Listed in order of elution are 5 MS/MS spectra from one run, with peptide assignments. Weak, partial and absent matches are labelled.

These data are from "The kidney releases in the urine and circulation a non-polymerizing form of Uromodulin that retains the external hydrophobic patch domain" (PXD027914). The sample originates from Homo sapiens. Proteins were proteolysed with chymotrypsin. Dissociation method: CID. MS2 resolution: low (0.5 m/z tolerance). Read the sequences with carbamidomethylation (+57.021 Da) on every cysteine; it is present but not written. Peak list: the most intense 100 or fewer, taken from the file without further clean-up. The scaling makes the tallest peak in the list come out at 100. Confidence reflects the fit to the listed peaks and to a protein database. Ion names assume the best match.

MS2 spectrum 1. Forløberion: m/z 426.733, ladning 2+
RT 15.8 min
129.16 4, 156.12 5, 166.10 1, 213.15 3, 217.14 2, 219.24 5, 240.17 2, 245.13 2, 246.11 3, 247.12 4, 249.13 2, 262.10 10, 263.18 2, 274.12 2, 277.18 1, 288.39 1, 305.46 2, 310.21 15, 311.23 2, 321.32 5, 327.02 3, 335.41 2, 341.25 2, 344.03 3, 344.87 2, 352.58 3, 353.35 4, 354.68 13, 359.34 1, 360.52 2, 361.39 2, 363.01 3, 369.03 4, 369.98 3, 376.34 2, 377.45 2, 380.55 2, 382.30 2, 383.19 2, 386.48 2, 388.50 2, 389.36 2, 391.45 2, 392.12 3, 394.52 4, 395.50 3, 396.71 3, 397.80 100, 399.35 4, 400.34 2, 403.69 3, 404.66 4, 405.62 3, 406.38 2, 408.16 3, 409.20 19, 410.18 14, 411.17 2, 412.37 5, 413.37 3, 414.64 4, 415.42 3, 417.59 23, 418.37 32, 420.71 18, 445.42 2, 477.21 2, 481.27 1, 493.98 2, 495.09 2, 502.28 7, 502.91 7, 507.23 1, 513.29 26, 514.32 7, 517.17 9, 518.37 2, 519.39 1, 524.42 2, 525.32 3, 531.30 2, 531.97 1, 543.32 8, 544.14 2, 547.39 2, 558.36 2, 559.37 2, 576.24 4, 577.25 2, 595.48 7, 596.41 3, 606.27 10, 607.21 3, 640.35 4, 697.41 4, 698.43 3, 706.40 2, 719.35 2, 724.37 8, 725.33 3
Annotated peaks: y1 +H 156.12, y2 +G 213.15, y3 +P 310.21, y7 724.37, b5 543.32, b6 +P 640.35, b7 +G 697.41, b2-H2O 240.17, b5-H2O 525.32, p-H2O²⁺ 417.59, b5 isotope 544.14, y7 isotope 725.33
Peptide candidates: {"KEATIPGH": 0.99}

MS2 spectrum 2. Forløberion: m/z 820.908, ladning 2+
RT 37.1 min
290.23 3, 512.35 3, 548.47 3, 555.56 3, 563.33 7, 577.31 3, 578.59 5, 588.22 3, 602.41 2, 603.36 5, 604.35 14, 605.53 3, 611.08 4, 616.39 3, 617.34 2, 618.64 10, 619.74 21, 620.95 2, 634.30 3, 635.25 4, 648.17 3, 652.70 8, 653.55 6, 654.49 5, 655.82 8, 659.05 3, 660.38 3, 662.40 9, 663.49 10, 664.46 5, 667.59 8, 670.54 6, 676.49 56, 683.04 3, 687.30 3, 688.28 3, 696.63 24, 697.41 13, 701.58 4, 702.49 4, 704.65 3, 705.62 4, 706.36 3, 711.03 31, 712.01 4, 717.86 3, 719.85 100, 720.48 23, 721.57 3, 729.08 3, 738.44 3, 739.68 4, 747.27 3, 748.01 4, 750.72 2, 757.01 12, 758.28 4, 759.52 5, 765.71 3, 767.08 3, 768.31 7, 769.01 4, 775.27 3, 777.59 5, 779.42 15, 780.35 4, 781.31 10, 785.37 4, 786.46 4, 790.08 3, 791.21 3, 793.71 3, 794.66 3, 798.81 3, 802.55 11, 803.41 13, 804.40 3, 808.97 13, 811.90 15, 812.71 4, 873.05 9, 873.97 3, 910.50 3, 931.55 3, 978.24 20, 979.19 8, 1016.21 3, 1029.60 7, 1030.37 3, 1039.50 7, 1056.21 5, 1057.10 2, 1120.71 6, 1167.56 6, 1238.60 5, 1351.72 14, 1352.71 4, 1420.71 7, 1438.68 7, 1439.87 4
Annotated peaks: y3 +SPS 290.23, y6 +QAL 602.41, y13²⁺ 757.01, b6 779.42, b7 +M 910.50, b8 +E 1039.50, b9 +Q 1167.56, b10 +A 1238.60, b10²⁺ 619.74, b11 +L 1351.72, b11²⁺ 676.49, b12 +S 1438.68, b12²⁺ 719.85, b12-H2O 1420.71, b12-H2O²⁺ 711.03, p-H2O²⁺ 811.90, b6 isotope 780.35, b11 isotope 1352.71, b12 isotope 1439.87
Peptide candidates: {"KHRLEDMEQALSPS": 0.99}

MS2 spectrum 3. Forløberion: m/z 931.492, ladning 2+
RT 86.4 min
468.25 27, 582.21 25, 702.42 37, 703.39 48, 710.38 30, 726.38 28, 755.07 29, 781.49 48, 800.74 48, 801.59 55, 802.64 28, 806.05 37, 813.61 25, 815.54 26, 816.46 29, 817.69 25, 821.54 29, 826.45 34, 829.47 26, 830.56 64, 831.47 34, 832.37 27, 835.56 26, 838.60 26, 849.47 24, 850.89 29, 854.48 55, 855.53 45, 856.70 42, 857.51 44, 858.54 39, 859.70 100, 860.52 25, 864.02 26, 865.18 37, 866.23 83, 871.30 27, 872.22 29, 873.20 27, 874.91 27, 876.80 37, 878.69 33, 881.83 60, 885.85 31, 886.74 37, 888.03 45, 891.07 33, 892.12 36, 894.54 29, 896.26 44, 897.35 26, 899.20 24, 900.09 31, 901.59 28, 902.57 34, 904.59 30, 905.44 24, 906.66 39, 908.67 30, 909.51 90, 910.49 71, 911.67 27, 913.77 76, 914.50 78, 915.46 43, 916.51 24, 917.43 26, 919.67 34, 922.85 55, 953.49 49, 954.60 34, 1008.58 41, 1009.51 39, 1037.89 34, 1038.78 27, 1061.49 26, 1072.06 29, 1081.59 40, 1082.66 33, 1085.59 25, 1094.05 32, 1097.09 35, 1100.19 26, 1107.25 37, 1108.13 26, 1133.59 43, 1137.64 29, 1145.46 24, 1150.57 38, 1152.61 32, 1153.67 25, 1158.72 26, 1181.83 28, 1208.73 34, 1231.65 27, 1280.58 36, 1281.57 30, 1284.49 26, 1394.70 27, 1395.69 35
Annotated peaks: y5 468.25, y7 +GG 582.21, y9 +GA 710.38, y10 +A 781.49, y11 +Q 909.51, y12 +V 1008.58, b8 726.38, b10 +GA 854.48, b11 +V 953.49, b12 +Q 1081.59, b13 +A 1152.61, b17 1394.70, p-H2O²⁺ 922.85, b11 isotope 954.60, b12 isotope 1082.66, b13 isotope 1153.67
Peptide candidates: {"ALGGEVQAGAVQAGAGGPPAAL": 0.90}

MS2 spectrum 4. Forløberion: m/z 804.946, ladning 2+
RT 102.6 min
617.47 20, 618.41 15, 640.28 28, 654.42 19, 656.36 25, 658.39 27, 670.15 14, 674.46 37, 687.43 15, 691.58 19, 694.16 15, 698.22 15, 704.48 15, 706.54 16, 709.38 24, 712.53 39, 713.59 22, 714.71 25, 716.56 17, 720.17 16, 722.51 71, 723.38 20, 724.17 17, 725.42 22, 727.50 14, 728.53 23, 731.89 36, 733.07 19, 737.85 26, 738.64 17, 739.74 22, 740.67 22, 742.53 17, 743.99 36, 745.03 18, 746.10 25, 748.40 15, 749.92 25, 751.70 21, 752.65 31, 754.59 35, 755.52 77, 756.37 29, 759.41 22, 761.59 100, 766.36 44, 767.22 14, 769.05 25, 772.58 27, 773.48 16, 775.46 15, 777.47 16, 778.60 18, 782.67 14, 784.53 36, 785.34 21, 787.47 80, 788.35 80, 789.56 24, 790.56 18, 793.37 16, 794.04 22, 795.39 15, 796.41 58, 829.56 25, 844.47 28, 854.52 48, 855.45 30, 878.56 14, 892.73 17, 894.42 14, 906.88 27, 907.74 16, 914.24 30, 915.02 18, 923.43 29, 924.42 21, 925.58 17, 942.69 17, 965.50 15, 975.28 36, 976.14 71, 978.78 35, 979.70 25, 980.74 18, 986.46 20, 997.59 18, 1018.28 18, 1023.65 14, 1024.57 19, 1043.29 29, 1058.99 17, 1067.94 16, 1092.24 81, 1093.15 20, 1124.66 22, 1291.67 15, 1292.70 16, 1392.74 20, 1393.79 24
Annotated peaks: none made
Peptide candidates: no peptide assigned

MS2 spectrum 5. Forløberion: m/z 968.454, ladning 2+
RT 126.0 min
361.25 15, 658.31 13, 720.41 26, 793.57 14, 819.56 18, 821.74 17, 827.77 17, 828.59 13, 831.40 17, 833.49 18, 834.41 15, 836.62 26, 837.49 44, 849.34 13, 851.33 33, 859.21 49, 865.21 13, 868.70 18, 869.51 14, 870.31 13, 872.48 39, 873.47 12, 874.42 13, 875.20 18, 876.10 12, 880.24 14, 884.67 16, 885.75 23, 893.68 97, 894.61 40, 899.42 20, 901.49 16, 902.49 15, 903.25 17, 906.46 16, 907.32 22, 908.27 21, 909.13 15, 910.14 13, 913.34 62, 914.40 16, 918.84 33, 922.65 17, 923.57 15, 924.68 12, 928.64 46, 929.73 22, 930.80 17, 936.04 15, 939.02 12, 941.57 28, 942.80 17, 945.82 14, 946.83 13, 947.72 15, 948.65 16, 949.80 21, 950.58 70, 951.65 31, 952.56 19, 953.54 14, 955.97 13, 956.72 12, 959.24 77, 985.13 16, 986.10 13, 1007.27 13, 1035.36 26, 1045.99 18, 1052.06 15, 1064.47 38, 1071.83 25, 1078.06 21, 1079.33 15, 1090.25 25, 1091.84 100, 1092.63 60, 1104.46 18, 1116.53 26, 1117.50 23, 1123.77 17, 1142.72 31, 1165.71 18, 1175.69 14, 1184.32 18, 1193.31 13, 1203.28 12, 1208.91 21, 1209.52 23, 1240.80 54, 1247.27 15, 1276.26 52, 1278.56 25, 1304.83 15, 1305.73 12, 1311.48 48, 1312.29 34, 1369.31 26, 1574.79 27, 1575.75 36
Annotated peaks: none made
Peptide candidates: none found